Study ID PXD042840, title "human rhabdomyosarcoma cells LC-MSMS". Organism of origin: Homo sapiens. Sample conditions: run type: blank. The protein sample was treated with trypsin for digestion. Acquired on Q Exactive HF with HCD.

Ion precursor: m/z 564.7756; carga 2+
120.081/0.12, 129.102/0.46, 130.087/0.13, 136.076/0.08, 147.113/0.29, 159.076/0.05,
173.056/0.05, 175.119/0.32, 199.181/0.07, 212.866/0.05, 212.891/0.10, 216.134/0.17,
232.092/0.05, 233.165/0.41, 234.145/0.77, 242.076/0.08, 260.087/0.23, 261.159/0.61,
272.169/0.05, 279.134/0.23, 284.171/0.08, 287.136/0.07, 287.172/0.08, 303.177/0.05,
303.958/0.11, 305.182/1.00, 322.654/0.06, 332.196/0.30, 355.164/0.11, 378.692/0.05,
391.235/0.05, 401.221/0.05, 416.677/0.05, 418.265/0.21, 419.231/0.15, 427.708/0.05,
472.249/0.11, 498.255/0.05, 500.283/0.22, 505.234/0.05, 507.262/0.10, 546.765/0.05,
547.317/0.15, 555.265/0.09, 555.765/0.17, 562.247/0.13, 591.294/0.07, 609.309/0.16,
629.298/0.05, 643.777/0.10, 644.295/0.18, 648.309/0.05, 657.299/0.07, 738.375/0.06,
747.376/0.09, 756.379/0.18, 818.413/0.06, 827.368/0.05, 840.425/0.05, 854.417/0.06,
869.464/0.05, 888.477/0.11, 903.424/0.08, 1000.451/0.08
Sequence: DGSLFHSTHK
Est. probability: 0.99
Modifications: none
Mass error: +0.6 ppm
Intensity explained: 29%
Bond coverage: 8 of 9
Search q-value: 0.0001
Protein match: Peptidyl-prolyl cis-trans isomerase FKBP14 (FKBP14, Q9NWM8)
Protein positions: 59-68
Organism: Homo sapiens
Neutral mass: 1127.537 Da
Residues the ladder does not order: S7-T8
Ion assignments:
immonium F 120.08
y1-H2O+ 129.10
y1-NH3+ 130.09
y1+ 147.11
b2+ 173.06
a3+ 232.09
b3-H2O+ 242.08
b3+ 260.09
y2+ 284.17
b4-H2O+ 355.16
y6++ 378.69
y4+ 472.25
y9-H2O++ 498.26
y9++ 507.26
precursor-H2O++ 555.77
y5-H2O+ 591.29
y5+ 609.31
b6+ 657.30
y6-H2O+ 738.38
y6+ 756.38
b8-H2O+ 827.37
y7+ 869.46